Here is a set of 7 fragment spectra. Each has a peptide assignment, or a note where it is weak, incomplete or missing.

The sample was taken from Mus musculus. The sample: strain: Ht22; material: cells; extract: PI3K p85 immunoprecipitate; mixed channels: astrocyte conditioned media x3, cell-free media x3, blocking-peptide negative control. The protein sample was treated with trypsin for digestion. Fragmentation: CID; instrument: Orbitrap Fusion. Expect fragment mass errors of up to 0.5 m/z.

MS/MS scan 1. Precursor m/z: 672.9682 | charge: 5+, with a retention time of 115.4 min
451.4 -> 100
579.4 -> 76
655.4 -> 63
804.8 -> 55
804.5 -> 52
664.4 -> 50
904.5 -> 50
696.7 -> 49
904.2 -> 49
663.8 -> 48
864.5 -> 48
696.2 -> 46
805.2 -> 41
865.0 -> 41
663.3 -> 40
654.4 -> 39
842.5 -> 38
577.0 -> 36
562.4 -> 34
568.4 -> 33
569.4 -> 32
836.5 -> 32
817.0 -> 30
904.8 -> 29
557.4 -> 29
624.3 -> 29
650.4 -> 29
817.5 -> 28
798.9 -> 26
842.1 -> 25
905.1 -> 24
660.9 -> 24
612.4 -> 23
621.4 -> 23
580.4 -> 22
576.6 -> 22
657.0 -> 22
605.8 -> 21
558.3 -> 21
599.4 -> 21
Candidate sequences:
  (itraq8)-N(deam)GFIQSLK(itraq8)DDPSQSANVLGEAQK(itraq8) at M+1 (75%)
  (itraq8)-N(deam)GFIQSLK(itraq8)DDPSQ(deam)SANVLGEAQK(itraq8) (5%)
Neutral mass: 3359.805 Da (M+1 peak)
Annotation (top candidate):
451.4 -> 100 "y1"
579.4 -> 76 "y2"
655.4 -> 63 "unknown"
804.8 -> 55 "unknown"
804.5 -> 52 "unknown"
664.4 -> 50 "unknown"
904.5 -> 50 "unknown"
696.7 -> 49 "unknown"
904.2 -> 49 "unknown"
663.8 -> 48 "unknown"
864.5 -> 48 "b10++"
696.2 -> 46 "unknown"
805.2 -> 41 "unknown"
865.0 -> 41 "unknown"
663.3 -> 40 "unknown"
654.4 -> 39 "unknown"
842.5 -> 38 "unknown"
577.0 -> 36 "unknown"
562.4 -> 34 "unknown"
568.4 -> 33 "unknown"
569.4 -> 32 "unknown"
836.5 -> 32 "y5"
817.0 -> 30 "y13++"
904.8 -> 29 "unknown"
557.4 -> 29 "unknown"
624.3 -> 29 "b3"
650.4 -> 29 "y3"
817.5 -> 28 "unknown"
798.9 -> 26 "unknown"
842.1 -> 25 "unknown"
905.1 -> 24 "unknown"
660.9 -> 24 "y10++"
612.4 -> 23 "unknown"
621.4 -> 23 "unknown"
580.4 -> 22 "y2 isotope"
576.6 -> 22 "unknown"
657.0 -> 22 "unknown"
605.8 -> 21 "unknown"
558.3 -> 21 "unknown"
599.4 -> 21 "unknown"

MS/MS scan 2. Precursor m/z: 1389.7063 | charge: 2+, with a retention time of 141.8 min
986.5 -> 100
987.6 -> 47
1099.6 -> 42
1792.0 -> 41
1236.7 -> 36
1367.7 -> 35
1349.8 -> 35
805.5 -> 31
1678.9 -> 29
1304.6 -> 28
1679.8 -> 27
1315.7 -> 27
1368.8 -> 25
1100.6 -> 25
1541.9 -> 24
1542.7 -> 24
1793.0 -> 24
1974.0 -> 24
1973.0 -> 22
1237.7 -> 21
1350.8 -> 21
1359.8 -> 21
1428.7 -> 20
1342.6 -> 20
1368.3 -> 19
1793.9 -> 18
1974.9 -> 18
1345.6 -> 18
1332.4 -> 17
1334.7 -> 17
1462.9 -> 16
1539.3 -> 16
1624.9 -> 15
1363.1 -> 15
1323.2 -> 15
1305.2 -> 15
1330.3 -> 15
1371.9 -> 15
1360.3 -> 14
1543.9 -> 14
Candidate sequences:
  (itraq8)-EQ(deam)QNAFYEILHLPNLTEEQR at M+1 (85%)
Formula: C116[13C]7H189N32[15N]O40; Bonds covered: 6 of 19; Protein's organism: Staphylococcus aureus; Neutral mass: 2777.398 Da (M+1 peak)
Annotation:
986.5 -> 100 "y8"
987.6 -> 47 "y8 isotope"
1099.6 -> 42 "y9"
1792.0 -> 41 "b12"
1236.7 -> 36 "y10"
1367.7 -> 35 "unknown"
1349.8 -> 35 "y11"
805.5 -> 31 "b4"
1678.9 -> 29 "b11"
1304.6 -> 28 "unknown"
1679.8 -> 27 "b11 isotope"
1315.7 -> 27 "b8"
1368.8 -> 25 "unknown"
1100.6 -> 25 "y9 isotope"
1541.9 -> 24 "b10"
1542.7 -> 24 "b10 isotope"
1793.0 -> 24 "b12 isotope"
1974.0 -> 24 "y16 isotope"
1973.0 -> 22 "y16"
1237.7 -> 21 "y10 isotope"
1350.8 -> 21 "y11 isotope"
1359.8 -> 21 "unknown"
1428.7 -> 20 "b9"
1342.6 -> 20 "unknown"
1368.3 -> 19 "unknown"
1793.9 -> 18 "unknown"
1974.9 -> 18 "unknown"
1345.6 -> 18 "unknown"
1332.4 -> 17 "unknown"
1334.7 -> 17 "unknown"
1462.9 -> 16 "y12"
1539.3 -> 16 "unknown"
1624.9 -> 15 "unknown"
1363.1 -> 15 "unknown"
1323.2 -> 15 "unknown"
1305.2 -> 15 "unknown"
1330.3 -> 15 "unknown"
1371.9 -> 15 "unknown"
1360.3 -> 14 "unknown"
1543.9 -> 14 "unknown"

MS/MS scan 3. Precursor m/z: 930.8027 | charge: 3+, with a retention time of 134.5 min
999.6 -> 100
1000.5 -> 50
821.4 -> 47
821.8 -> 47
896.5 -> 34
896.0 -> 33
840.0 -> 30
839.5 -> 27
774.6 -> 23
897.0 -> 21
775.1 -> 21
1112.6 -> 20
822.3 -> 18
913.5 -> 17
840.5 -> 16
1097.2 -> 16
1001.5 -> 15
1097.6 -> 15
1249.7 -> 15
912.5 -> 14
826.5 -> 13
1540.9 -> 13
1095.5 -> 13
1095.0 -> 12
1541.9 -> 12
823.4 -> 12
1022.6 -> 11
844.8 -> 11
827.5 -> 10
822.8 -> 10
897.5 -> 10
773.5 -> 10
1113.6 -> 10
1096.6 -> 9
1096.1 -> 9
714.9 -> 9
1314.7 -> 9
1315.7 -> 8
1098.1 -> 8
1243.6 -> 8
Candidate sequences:
  (itraq8)-EQQNAFYEILHLPNLNEEQR at M+1 (75%)
Neutral mass: 2789.386 Da (M+1 peak)
Annotation:
999.6 -> 100 "y8"
1000.5 -> 50 "y8 isotope"
821.4 -> 47 "unknown"
821.8 -> 47 "unknown"
896.5 -> 34 "unknown"
896.0 -> 33 "b12++"
840.0 -> 30 "unknown"
839.5 -> 27 "b11++"
774.6 -> 23 "unknown"
897.0 -> 21 "unknown"
775.1 -> 21 "unknown"
1112.6 -> 20 "y9"
822.3 -> 18 "unknown"
913.5 -> 17 "unknown"
840.5 -> 16 "unknown"
1097.2 -> 16 "unknown"
1001.5 -> 15 "unknown"
1097.6 -> 15 "unknown"
1249.7 -> 15 "y10"
912.5 -> 14 "unknown"
826.5 -> 13 "unknown"
1540.9 -> 13 "b10"
1095.5 -> 13 "y9-NH3"
1095.0 -> 12 "unknown"
1541.9 -> 12 "b10 isotope"
823.4 -> 12 "unknown"
1022.6 -> 11 "b6"
844.8 -> 11 "unknown"
827.5 -> 10 "unknown"
822.8 -> 10 "unknown"
897.5 -> 10 "unknown"
773.5 -> 10 "unknown"
1113.6 -> 10 "y9 isotope"
1096.6 -> 9 "unknown"
1096.1 -> 9 "unknown"
714.9 -> 9 "unknown"
1314.7 -> 9 "b8"
1315.7 -> 8 "b8 isotope"
1098.1 -> 8 "unknown"
1243.6 -> 8 "unknown"

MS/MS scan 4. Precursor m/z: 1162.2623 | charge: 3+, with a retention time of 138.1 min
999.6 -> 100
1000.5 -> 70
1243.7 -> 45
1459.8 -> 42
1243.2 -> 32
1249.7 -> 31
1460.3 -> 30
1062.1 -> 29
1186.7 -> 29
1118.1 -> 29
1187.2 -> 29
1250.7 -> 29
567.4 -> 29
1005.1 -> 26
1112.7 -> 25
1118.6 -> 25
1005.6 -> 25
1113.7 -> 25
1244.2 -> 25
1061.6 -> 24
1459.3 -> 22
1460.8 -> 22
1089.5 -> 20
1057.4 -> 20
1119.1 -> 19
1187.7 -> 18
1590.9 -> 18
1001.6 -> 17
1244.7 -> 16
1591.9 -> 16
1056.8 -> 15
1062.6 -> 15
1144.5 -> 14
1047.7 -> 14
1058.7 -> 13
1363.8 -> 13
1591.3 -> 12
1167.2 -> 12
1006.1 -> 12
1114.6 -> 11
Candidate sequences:
  (itraq8)-FN(deam)K(itraq8)EQQNAFYEILHLPNLNEEQ(deam)R (25%)
  (itraq8)-FN(deam)K(itraq8)EQQNAFYEILHLPNLN(deam)EEQR (15%)
  (itraq8)-FN(deam)K(itraq8)EQQNAFYEILHLPN(deam)LNEEQR (15%)
  (itraq8)-FN(deam)K(itraq8)EQQNAFYEILHLPNLNEEQR at M+1 (10%)
Neutral mass: 3483.765 Da
Annotation (top candidate):
999.6 -> 100 "b3"
1000.5 -> 70 "y8"
1243.7 -> 45 "unknown"
1459.8 -> 42 "y21++"
1243.2 -> 32 "b15++"
1249.7 -> 31 "unknown"
1460.3 -> 30 "unknown"
1062.1 -> 29 "unknown"
1186.7 -> 29 "b14++"
1118.1 -> 29 "b13++"
1187.2 -> 29 "unknown"
1250.7 -> 29 "y10"
567.4 -> 29 "b2"
1005.1 -> 26 "b11++"
1112.7 -> 25 "unknown"
1118.6 -> 25 "unknown"
1005.6 -> 25 "unknown"
1113.7 -> 25 "y9"
1244.2 -> 25 "unknown"
1061.6 -> 24 "b12++ or b21+++"
1459.3 -> 22 "unknown"
1460.8 -> 22 "unknown"
1089.5 -> 20 "unknown"
1057.4 -> 20 "unknown"
1119.1 -> 19 "unknown"
1187.7 -> 18 "unknown"
1590.9 -> 18 "unknown"
1001.6 -> 17 "y8 isotope"
1244.7 -> 16 "unknown"
1591.9 -> 16 "unknown"
1056.8 -> 15 "unknown"
1062.6 -> 15 "unknown"
1144.5 -> 14 "unknown"
1047.7 -> 14 "unknown"
1058.7 -> 13 "unknown"
1363.8 -> 13 "y11"
1591.3 -> 12 "b21++"
1167.2 -> 12 "unknown"
1006.1 -> 12 "unknown"
1114.6 -> 11 "y9 isotope"

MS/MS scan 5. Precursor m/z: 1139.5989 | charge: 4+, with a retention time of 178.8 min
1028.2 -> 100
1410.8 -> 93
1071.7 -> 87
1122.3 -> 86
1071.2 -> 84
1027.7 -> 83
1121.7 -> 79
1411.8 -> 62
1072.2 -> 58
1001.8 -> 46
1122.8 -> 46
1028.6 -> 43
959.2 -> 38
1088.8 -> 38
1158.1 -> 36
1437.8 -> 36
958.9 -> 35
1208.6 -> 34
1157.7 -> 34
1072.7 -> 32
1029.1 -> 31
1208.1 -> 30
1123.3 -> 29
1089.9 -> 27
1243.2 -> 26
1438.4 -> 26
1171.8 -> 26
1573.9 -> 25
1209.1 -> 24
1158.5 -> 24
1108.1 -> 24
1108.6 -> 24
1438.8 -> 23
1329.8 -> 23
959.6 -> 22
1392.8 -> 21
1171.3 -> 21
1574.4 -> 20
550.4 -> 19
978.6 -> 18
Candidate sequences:
  (itraq8)-SLLSTGDEN(deam)STPGDAFGEMVTSPLTQLTLQASPLQIVK(itraq8) (45%)
  (itraq8)-SLLSTGDENSTPGDAFGEMVTSPLTQLTLQASPLQIVK(itraq8) at M+1 (5%)
Neutral mass: 4554.366 Da
Annotation (top candidate):
1028.2 -> 100 "unknown"
1410.8 -> 93 "b11"
1071.7 -> 87 "unknown"
1122.3 -> 86 "unknown"
1071.2 -> 84 "y17++"
1027.7 -> 83 "y16++"
1121.7 -> 79 "y18++"
1411.8 -> 62 "b11 isotope"
1072.2 -> 58 "unknown"
1001.8 -> 46 "y6"
1122.8 -> 46 "unknown"
1028.6 -> 43 "unknown"
959.2 -> 38 "unknown"
1088.8 -> 38 "y7"
1158.1 -> 36 "unknown"
1437.8 -> 36 "unknown"
958.9 -> 35 "unknown"
1208.6 -> 34 "unknown"
1157.7 -> 34 "b20++"
1072.7 -> 32 "unknown"
1029.1 -> 31 "unknown"
1208.1 -> 30 "b21++"
1123.3 -> 29 "unknown"
1089.9 -> 27 "y7 isotope"
1243.2 -> 26 "unknown"
1438.4 -> 26 "unknown"
1171.8 -> 26 "unknown"
1573.9 -> 25 "unknown"
1209.1 -> 24 "unknown"
1158.5 -> 24 "unknown"
1108.1 -> 24 "b19++"
1108.6 -> 24 "unknown"
1438.8 -> 23 "unknown"
1329.8 -> 23 "y22++"
959.6 -> 22 "unknown"
1392.8 -> 21 "b11-H2O"
1171.3 -> 21 "y19++"
1574.4 -> 20 "unknown"
550.4 -> 19 "y2"
978.6 -> 18 "b7"

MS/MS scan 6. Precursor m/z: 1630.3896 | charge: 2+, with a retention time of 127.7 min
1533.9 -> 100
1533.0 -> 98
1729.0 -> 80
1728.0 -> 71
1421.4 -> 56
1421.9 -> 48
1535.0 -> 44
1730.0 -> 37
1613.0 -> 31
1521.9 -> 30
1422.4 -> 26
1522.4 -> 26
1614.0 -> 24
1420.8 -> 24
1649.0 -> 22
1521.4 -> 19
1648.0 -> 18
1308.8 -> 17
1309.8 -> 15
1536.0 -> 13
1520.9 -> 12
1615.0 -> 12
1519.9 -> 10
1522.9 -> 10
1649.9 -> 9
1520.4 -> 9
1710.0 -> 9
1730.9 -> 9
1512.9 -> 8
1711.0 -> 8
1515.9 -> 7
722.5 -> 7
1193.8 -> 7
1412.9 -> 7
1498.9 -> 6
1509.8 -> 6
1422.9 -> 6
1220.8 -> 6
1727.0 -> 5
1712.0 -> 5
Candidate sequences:
  (itraq8)-N(deam)GFIQSLK(itraq8)DDPSQSANLLAEAK(itraq8) (55%)
Neutral mass: 3258.765 Da
Annotation:
1533.9 -> 100 "y12 isotope"
1533.0 -> 98 "y12"
1729.0 -> 80 "b10 isotope"
1728.0 -> 71 "b10"
1421.4 -> 56 "unknown"
1421.9 -> 48 "unknown"
1535.0 -> 44 "unknown"
1730.0 -> 37 "unknown"
1613.0 -> 31 "b9"
1521.9 -> 30 "unknown"
1422.4 -> 26 "unknown"
1522.4 -> 26 "unknown"
1614.0 -> 24 "b9 isotope"
1420.8 -> 24 "y21++"
1649.0 -> 22 "y13 isotope"
1521.4 -> 19 "unknown"
1648.0 -> 18 "y13"
1308.8 -> 17 "unknown"
1309.8 -> 15 "unknown"
1536.0 -> 13 "unknown"
1520.9 -> 12 "unknown"
1615.0 -> 12 "unknown"
1519.9 -> 10 "unknown"
1522.9 -> 10 "unknown"
1649.9 -> 9 "unknown"
1520.4 -> 9 "unknown"
1710.0 -> 9 "b10-H2O"
1730.9 -> 9 "unknown"
1512.9 -> 8 "unknown"
1711.0 -> 8 "unknown"
1515.9 -> 7 "y12-NH3"
722.5 -> 7 "y4"
1193.8 -> 7 "unknown"
1412.9 -> 7 "unknown"
1498.9 -> 6 "unknown"
1509.8 -> 6 "unknown"
1422.9 -> 6 "unknown"
1220.8 -> 6 "y9"
1727.0 -> 5 "unknown"
1712.0 -> 5 "unknown"

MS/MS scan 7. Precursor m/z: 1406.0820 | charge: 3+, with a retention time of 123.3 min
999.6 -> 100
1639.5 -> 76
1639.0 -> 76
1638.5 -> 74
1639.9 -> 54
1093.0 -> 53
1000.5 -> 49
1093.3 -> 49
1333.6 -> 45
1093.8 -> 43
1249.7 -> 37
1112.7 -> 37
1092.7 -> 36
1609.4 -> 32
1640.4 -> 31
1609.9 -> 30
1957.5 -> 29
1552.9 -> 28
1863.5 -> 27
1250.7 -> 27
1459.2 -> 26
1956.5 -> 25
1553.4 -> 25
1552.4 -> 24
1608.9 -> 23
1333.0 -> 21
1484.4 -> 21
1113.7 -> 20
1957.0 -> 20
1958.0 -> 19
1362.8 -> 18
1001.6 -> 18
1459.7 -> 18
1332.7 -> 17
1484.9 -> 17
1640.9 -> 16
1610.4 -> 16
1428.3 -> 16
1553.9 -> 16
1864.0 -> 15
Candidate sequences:
  (itraq8)-ADNK(itraq8)FN(deam)K(itraq8)EQQNAFYEILHLPNLNEEQR (40%)
  (itraq8)-ADNK(itraq8)FNK(itraq8)EQQ(deam)NAFYEILHLPNLNEEQR (10%)
  (itraq8)-ADNK(itraq8)FNK(itraq8)EQ(deam)QNAFYEILHLPNLNEEQR (10%)
  (itraq8)-ADN(deam)K(itraq8)FNK(itraq8)EQQNAFYEILHLPNLNEEQR (10%)
Neutral mass: 4215.224 Da
Annotation (top candidate):
999.6 -> 100 "y8"
1639.5 -> 76 "unknown"
1639.0 -> 76 "unknown"
1638.5 -> 74 "unknown"
1639.9 -> 54 "unknown"
1093.0 -> 53 "unknown"
1000.5 -> 49 "y8 isotope"
1093.3 -> 49 "unknown"
1333.6 -> 45 "unknown"
1093.8 -> 43 "unknown"
1249.7 -> 37 "y10"
1112.7 -> 37 "y9"
1092.7 -> 36 "unknown"
1609.4 -> 32 "b19++"
1640.4 -> 31 "unknown"
1609.9 -> 30 "unknown"
1957.5 -> 29 "unknown"
1552.9 -> 28 "b18++"
1863.5 -> 27 "y25++"
1250.7 -> 27 "y10 isotope"
1459.2 -> 26 "y21++"
1956.5 -> 25 "unknown"
1553.4 -> 25 "unknown"
1552.4 -> 24 "unknown"
1608.9 -> 23 "unknown"
1333.0 -> 21 "unknown"
1484.4 -> 21 "b17++"
1113.7 -> 20 "y9 isotope"
1957.0 -> 20 "unknown"
1958.0 -> 19 "unknown"
1362.8 -> 18 "y11"
1001.6 -> 18 "unknown"
1459.7 -> 18 "unknown"
1332.7 -> 17 "unknown"
1484.9 -> 17 "unknown"
1640.9 -> 16 "unknown"
1610.4 -> 16 "unknown"
1428.3 -> 16 "unknown"
1553.9 -> 16 "unknown"
1864.0 -> 15 "unknown"